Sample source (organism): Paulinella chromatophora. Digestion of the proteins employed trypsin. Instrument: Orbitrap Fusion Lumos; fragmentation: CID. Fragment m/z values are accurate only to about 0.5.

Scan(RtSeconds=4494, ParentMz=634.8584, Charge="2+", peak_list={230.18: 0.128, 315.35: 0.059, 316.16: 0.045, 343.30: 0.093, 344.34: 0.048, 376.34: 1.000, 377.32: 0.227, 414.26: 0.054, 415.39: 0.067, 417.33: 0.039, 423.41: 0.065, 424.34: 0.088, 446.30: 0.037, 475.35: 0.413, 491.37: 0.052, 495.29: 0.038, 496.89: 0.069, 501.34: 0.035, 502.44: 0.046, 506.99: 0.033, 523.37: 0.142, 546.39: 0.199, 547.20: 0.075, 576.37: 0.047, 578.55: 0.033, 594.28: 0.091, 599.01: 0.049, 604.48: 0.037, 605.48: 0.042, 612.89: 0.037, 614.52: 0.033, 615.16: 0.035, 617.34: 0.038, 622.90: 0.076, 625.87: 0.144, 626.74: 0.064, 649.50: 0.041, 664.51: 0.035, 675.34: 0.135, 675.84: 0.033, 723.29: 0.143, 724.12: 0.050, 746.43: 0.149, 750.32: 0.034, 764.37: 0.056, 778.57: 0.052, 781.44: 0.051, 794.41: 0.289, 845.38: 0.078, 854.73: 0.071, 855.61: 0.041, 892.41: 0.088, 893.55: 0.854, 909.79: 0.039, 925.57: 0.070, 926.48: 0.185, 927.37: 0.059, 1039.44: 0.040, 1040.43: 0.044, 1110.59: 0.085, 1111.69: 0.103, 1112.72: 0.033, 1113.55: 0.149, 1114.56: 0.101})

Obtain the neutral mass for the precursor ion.
First m/z − 1.00728, then × 2: 1267.702 Da.

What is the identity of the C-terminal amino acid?
Lysine (K)

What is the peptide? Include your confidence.
FEFVAEAVK[TMT6plex]
Posterior probability: 0.99
Not ruled out: none

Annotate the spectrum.
376.34 y1 | 377.32 y1 isotope | 424.34 b3 | 475.35 y2 | 495.29 a4 | 496.89 y7^2+ | 523.37 b4 | 546.39 y3 | 547.20 y3 isotope | 576.37 b5-18 | 594.28 b5 | 625.87 precursor-18^2+ | 675.34 y4 | 723.29 b6 | 724.12 b6 isotope | 746.43 y5 | 794.41 b7 | 893.55 b8

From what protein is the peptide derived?
Ribulose bisphosphate carboxylase large chain (rbcL, A5CKB9), residues 210 to 218 (shared; other genes: 1).